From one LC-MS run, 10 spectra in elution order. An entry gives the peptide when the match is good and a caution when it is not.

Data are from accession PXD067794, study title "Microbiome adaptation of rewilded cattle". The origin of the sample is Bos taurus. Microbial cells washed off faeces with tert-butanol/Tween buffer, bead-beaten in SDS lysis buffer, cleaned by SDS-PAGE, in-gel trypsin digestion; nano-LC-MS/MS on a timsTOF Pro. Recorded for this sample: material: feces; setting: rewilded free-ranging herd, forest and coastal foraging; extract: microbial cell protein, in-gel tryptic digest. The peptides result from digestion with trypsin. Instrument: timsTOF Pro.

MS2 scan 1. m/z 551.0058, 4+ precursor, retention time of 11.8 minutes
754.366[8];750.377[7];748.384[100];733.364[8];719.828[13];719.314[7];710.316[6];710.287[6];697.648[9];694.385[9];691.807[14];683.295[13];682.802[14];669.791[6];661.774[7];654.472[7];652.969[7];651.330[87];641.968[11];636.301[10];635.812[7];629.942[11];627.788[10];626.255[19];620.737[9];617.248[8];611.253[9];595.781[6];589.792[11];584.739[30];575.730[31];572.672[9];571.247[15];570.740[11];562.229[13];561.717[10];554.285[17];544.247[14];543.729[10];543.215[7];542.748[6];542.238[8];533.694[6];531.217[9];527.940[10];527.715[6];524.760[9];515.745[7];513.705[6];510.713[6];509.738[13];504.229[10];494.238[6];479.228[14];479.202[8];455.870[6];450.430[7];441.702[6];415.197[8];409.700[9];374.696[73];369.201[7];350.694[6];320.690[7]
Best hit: LTVASH[Oxidation]EEM[Oxidation]HNTAPPGQGHR
Confidence in the match: less likely
Runners-up: LTVASHEEM[Oxidation]H[Oxidation]NTAPPGQGHR - less likely
Localization is not certain.
Interpreted peaks, taking the likeliest candidate:
y7 748.384
y6 651.330
y7^2 374.696
y5 554.285
b12-H2O^2 682.802
b12^2 691.807
b12-NH3^2 683.295
y17^3 629.942
b7 754.366
y3 369.201

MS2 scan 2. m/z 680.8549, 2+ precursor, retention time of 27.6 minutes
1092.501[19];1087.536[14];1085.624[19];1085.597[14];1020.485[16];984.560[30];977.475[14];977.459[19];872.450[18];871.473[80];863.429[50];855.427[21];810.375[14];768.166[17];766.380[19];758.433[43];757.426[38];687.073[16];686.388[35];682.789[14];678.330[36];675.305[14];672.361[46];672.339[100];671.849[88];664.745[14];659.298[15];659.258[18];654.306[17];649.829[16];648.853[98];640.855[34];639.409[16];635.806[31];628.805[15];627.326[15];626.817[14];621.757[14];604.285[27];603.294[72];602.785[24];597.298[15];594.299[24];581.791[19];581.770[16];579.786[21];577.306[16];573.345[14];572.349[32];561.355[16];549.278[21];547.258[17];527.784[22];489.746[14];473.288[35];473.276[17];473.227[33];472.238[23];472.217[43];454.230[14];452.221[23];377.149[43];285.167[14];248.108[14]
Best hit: [Carbamidomethyl]-M[Oxidation]ATLNANVQVAR
Confidence in the match: more likely than not
Interpreted peaks:
parent-NH3^2 672.339
parent-CH4SO^2 648.853
parent-H2O^2 671.849
y8 871.473
b4-H2O 472.217
b3 377.149
y7 757.426
y4 473.288
y6 686.388
y5 572.349
y9 984.560
b5 604.285
a2 248.108
y10 1085.597
b6 675.305

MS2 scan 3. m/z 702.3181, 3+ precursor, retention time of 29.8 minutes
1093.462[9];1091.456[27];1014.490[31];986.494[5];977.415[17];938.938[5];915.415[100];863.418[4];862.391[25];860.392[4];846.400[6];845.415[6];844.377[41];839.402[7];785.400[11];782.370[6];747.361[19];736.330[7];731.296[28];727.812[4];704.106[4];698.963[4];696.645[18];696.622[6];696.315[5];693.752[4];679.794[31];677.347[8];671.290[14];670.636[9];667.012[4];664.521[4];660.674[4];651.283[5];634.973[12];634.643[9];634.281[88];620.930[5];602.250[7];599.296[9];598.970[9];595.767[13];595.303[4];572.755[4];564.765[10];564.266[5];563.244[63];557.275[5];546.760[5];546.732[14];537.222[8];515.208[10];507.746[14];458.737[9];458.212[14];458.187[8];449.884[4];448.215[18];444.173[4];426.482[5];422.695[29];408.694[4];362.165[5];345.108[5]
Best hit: [Carbamidomethyl]-GDRSEELAVNDDLADSDAR
Confidence in the match: about even
Runners-up: GD[Carbamidomethyl]RSEELAVNDDLADSDAR - less likely; GDRSE[Carbamidomethyl]ELAVNDDLADSDAR - less likely
Localization is not certain.
Interpreted peaks, taking the likeliest candidate:
b8 915.415
y6 634.281
y5 563.244
b7 844.377
b12^2 679.794
b9 1014.490
b7^2 422.695
b6 731.296
y10 1091.456
y8 862.391
y7 747.361
y4 448.215
parent-NH3^3 696.645
y9 977.415
b8^2 458.212
b9^2 507.746
y11^2 595.767
b10^2 564.765
NDDL internal 458.187
y10-H2O^2 537.222
b5 602.250
b13^2 736.330
parent-H2O^3 696.315
a9 986.494
y16^2 860.392
VNDD internal 444.173

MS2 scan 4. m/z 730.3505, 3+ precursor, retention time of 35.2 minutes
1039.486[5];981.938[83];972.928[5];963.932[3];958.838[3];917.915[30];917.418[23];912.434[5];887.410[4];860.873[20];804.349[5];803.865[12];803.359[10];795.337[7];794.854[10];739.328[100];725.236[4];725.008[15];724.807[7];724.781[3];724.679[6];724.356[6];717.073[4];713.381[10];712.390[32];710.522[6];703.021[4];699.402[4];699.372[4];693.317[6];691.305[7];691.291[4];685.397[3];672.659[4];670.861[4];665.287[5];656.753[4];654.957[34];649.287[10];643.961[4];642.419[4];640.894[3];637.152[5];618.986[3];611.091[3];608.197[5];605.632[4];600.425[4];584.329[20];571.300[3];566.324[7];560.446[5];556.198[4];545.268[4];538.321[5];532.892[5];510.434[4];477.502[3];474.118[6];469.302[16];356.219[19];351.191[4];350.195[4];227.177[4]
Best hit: LLELDQPPQDDE[Dehydrated]DPDSPKR
Confidence in the match: less likely
Runners-up: LLELDQPPQD[Dehydrated]DEDPDSPKR - less likely; LLELDQPPQDD[Dehydrated]EDPDSPKR - less likely; LLELDQPPQDDED[Dehydrated]PDSPKR - less likely
Localization is not certain.
Interpreted peaks, taking the likeliest candidate:
y13^2 739.328
y17^2 981.938
y17^3 654.957
b6 712.390
y16^2+i 917.915
y16^2 917.418
y15^2 860.873
b5 584.329
b3 356.219
b4 469.302
parent-NH3^3+i 725.008
y14^2+i 803.865
y14-NH3^2 794.854
y14^2 803.359
b5-H2O 566.324
parent-H2O^3 724.356
parent-NH3^3 724.679
y17-H2O^2 972.928
b2 227.177
y6^2 350.195
y6 699.372

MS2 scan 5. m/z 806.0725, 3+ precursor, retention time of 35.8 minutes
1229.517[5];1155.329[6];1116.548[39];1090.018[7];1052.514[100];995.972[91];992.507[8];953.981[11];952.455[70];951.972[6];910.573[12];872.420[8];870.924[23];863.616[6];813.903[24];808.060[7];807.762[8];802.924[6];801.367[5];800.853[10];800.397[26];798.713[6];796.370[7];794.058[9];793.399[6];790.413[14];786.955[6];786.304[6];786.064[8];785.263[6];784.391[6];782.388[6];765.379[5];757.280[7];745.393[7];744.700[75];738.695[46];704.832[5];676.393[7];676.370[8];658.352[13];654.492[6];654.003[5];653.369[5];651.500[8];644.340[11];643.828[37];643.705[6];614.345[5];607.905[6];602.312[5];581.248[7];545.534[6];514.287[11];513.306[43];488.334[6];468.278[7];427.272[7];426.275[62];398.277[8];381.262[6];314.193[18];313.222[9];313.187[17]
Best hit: AIQISYNPDQPSKPNN[Deamidated]IESATK
Confidence in the match: about even
Runners-up: AIQISYNPDQPSKPN[Deamidated]NIESATK - less likely
Localization is not certain.
Interpreted peaks, taking the likeliest candidate:
y19^2 1052.514
y18^2 995.972
y20^3 744.700
y17^2 952.455
b4 426.275
b5 513.306
y20^2 1116.548
y12^2 643.828
parent-NH3^3 800.397
y15^2 813.903
y16^2 870.924
b3 313.187
b7 790.413
b6-H2O 658.352
a4 398.277
b6 676.370
y21^3 782.388
y14^2 765.379

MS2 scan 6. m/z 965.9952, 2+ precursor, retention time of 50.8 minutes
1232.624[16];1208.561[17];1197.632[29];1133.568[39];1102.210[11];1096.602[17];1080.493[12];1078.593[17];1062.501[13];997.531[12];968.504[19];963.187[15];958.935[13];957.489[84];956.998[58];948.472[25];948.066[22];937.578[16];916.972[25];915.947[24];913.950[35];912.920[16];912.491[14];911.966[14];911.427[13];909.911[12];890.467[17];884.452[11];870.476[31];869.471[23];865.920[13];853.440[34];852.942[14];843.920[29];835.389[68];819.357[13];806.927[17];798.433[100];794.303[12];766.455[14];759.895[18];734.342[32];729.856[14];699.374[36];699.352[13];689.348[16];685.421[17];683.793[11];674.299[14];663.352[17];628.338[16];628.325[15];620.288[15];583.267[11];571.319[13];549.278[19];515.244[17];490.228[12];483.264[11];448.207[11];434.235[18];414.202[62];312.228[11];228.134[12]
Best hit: VQN[Deamidated]ATLAVANITNADSATR
Confidence in the match: highly likely
Runners-up: VQ[Deamidated]NATLAVANITNADSATR - less likely
Localization is not certain.
Interpreted peaks, taking the likeliest candidate:
b8 798.433
parent-NH3^2 957.489
y8 835.389
b4 414.202
parent-H2O^2 956.998
y11 1133.568
b7 699.374
y7 734.342
b12 1197.632
y17-NH3^2 843.920
y9 948.472
b9 869.471
y4 434.235
b11-H2O 1078.593
b5 515.244
b11 1096.602
y12 1232.624
y6 620.288
b6 628.325
y10 1062.501
b2 228.134

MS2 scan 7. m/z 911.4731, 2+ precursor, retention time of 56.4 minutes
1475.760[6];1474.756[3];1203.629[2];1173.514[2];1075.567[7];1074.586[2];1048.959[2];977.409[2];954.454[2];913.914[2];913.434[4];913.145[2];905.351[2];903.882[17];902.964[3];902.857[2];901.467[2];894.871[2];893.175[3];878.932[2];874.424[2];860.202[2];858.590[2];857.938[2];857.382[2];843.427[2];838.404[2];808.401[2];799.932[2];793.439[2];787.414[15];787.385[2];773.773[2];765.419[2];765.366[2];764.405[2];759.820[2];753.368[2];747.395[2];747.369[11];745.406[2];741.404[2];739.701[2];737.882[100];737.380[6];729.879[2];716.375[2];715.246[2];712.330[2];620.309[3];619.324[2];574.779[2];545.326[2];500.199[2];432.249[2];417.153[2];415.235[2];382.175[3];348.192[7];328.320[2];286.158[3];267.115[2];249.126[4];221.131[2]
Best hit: TFVPSSQPGQFTLGN[Deamidated]IK
Confidence in the match: about even
Interpreted peaks:
y14^2 737.882
y15^2 787.414
b7 747.369
y10 1075.567
b3 348.192
y14+i 1475.760
b2 249.126
y14 1474.756
parent-NH3^2 902.964
a2 221.131
y4 432.249
y11 1203.629
y7 793.439
y5 545.326

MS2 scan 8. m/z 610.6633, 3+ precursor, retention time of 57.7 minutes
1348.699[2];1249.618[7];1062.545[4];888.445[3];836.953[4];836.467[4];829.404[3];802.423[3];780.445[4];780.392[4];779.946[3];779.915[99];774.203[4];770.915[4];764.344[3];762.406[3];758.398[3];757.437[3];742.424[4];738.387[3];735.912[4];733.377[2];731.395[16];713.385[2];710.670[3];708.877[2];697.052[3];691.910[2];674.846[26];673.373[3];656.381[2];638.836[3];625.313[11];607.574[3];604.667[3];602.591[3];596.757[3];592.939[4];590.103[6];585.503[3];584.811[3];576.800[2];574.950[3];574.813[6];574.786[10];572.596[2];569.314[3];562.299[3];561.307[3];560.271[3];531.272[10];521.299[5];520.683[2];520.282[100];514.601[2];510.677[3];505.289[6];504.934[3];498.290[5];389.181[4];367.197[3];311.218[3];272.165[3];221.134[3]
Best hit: TGIPIVTSPYQIHFT[Formyl]K
Confidence in the match: more likely than not
Interpreted peaks:
y13^3 520.282
y13^2 779.915
y11^2 674.846
y12^2 731.395
y10^2 625.313
y9^2 574.786
y8^2 531.272
y10 1249.618
PIVTS internal 498.290
y14^2 836.467
PYQ internal 389.181
y13-H2O^2 770.915
parent-H2O^3 604.667
y5 673.373
b3 272.165
y11 1348.699

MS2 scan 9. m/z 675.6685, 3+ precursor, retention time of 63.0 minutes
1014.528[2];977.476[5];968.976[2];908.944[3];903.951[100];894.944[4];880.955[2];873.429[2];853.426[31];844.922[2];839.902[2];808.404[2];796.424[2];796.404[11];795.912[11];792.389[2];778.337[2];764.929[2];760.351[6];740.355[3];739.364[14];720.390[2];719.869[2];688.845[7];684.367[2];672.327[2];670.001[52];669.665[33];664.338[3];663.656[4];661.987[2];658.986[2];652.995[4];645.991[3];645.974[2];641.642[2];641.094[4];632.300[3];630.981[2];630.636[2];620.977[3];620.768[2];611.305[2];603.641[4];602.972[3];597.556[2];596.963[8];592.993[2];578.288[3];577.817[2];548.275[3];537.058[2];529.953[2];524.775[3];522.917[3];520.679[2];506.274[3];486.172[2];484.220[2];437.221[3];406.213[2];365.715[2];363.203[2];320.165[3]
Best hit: AFTDLTRPYSLFS[Formyl]YSTK
Confidence in the match: less likely
Runners-up: AFTDLTRPYSLFSYS[Formyl]TK - less likely; AFTDLTRPYSLFSYST[Formyl]K - less likely
Localization is not certain.
Interpreted peaks, taking the likeliest candidate:
y15^2 903.951
parent-NH3^3 670.001
parent-H2O^3 669.665
y14^2 853.426
y12^2 739.364
y13^2 795.912
y11^2 688.845
y6 760.351
y16^2 977.476
y15-H2O^2 894.944
y7^2 437.221
y15^3 602.972
b3 320.165
b5 548.275
y16-NH3^2 968.976
y7 873.429
y14-NH3^2 844.922

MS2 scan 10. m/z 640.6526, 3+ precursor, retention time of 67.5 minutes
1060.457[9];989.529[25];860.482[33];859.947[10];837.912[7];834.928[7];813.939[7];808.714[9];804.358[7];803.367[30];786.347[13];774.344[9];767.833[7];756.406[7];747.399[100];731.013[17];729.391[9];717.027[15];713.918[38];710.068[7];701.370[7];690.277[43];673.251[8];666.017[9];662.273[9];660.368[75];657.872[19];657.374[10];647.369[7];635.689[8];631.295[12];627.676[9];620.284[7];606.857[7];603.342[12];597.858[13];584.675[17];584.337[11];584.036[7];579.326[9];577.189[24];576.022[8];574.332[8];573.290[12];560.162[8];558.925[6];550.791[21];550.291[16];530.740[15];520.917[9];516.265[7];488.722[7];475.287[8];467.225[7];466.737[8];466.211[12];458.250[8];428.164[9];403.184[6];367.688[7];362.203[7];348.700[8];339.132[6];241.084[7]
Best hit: N[Deamidated]M[Oxidation]ADQIIQEISGQIQSK
Confidence in the match: about even
Runners-up: NM[Oxidation]ADQ[Deamidated]IIQEISGQIQSK - about even
Localization is not certain.
Interpreted peaks, taking the likeliest candidate:
y7 747.399
y6 660.368
b6 690.277
y8 860.482
b7 803.367
y9 989.529
b5 577.189
y10-H2O^2+i 550.791
y10-H2O^2 550.291
y5 603.342
b9 1060.457
y7-H2O 729.391
b5-NH3 560.162
y4 475.287
b6-NH3 673.251
y3 362.203